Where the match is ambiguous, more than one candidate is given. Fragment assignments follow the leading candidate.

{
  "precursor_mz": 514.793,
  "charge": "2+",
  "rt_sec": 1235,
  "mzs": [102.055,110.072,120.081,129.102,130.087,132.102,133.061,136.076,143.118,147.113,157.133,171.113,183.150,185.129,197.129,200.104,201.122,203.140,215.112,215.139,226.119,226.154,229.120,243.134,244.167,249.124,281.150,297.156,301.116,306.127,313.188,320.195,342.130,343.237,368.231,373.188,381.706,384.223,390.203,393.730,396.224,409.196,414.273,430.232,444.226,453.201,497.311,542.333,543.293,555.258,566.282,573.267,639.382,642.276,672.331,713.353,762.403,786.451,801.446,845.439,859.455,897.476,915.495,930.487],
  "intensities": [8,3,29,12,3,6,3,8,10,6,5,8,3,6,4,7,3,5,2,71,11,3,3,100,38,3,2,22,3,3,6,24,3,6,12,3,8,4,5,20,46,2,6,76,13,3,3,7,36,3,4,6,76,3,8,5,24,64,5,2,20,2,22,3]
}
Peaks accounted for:
m/z 102.055: imm(E)
m/z 120.081: imm(F)
m/z 129.102: y1-H2O
m/z 130.087: y1-NH3
m/z 143.118: int. AV-CO
m/z 147.113: y1
m/z 171.113: int. AV
m/z 197.129: int. VP
m/z 200.104: int. QA
m/z 215.139: a2
m/z 226.119: int. PQ
m/z 226.154: y2-H2O
m/z 243.134: b2
m/z 244.167: y2
m/z 297.156: int. PQA
m/z 320.195: y6 2+
m/z 343.237: y3
m/z 373.188: int. FPQ
m/z 390.203: b3
m/z 393.730: y7 2+
m/z 396.224: int. PQAV
m/z 414.273: y4
m/z 444.226: int. FPQA
m/z 542.333: y5
m/z 639.382: y6
m/z 786.451: y7
m/z 897.476: y8-H2O
m/z 915.495: y8
Hits:
* IEFPQAVPK [high]
Molecular formula: C49H77N11O13
Monoisotopic mass: 1027.5702 Da
Bonds covered: 8 of 8
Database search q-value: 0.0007
Precursor neutral mass: 1027.571 Da
Termini: one end was not made by the enzyme
Order taken from the database: none

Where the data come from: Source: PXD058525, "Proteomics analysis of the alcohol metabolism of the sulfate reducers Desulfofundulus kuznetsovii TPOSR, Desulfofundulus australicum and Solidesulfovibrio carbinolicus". Sample conditions: organism: Desulfofundulus kuznetsovii; strain: TPOSR; material: cells; genotype: wild type; treatment: electron donor: butanol; dose: 5 mM; medium: sulfate basal medium with cobalt and vitamin B12; time: mid-exponential phase; setting: 55 °C. Protease for the digest: trypsin. Setup: Orbitrap Exploris 480, HCD.